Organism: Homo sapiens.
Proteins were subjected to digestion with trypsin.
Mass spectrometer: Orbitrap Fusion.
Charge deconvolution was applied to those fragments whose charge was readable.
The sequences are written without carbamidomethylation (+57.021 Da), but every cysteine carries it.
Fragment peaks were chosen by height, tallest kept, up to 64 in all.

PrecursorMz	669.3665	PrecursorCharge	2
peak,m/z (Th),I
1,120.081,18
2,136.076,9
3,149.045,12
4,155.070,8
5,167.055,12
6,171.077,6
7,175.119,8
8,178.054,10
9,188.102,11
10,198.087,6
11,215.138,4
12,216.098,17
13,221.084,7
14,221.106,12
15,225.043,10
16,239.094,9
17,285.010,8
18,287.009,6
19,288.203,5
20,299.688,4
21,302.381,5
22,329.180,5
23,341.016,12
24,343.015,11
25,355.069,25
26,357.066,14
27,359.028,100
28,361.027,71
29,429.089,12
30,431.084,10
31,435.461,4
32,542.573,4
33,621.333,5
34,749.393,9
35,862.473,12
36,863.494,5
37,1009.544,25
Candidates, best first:
  NTLFLQ(+0.98)MSKVR	45%
Assigned peaks:
| m/z | ion |
|---|---|
| 175.119 | y1+ |
| 749.393 | y6+ |
| 862.473 | y7+ |
| 1009.544 | y8+ |
| 216.098 | b2+ |
| 329.180 | b3+ |
| 198.087 | b2-H2O+ |
| 188.102 | a2+ |
| 120.081 | Imm-F |